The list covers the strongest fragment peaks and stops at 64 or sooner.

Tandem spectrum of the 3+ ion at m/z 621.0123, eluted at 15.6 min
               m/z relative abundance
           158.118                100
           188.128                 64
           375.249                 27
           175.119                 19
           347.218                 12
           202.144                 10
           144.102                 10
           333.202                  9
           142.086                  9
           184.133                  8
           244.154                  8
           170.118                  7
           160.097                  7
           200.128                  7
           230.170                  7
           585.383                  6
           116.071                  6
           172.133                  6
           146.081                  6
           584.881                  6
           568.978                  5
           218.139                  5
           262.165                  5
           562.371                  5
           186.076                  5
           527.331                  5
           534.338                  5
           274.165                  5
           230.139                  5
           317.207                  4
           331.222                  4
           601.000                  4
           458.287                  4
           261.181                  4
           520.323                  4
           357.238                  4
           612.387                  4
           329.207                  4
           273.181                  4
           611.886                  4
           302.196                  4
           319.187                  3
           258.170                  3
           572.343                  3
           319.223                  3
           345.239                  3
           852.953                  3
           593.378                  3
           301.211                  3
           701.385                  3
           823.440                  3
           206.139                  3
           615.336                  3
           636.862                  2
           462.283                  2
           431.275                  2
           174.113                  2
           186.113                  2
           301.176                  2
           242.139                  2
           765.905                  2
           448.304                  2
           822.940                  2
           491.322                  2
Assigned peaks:
y1+	175.119
tag ion	230.170
b1+	301.211
y2+	331.222
b4++	458.287
b6++	572.343
p-NH3+++	615.336
b7++	636.862
b8++	701.385
b9++	765.905
Leading candidate: [TMT6plex]-AQK[TMT6plex]EVEEEERR
Probability correct: 0.90
Next best: nothing close
Chemical formula: C72[13C]8H135N21[15N]2O27; Theoretical neutral mass: 1860.0107 Da; Precursor mass error: +2.4 ppm; Share of listed intensity explained: 10%; Backbone bonds with an ion: 7 of 10

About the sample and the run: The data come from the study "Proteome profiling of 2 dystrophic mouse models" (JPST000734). Sample: Mus musculus. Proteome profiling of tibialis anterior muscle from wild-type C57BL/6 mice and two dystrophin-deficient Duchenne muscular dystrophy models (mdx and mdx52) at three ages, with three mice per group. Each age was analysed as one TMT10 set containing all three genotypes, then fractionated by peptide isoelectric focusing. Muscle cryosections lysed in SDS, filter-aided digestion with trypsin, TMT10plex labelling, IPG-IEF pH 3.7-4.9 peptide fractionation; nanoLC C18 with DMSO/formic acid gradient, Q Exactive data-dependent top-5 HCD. Experimental condition: strain: C57BL/6 background; material: tibialis anterior muscle; health: mixed: healthy and Duchenne muscular dystrophy models; time: 16 weeks of age; multiplexed genotypes: wild type, mdx, mdx52 (3 mice each); fraction: IEF fraction 66. Cleaved with trypsin. Spectra were acquired by HCD fragmentation; the instrument was Q Exactive.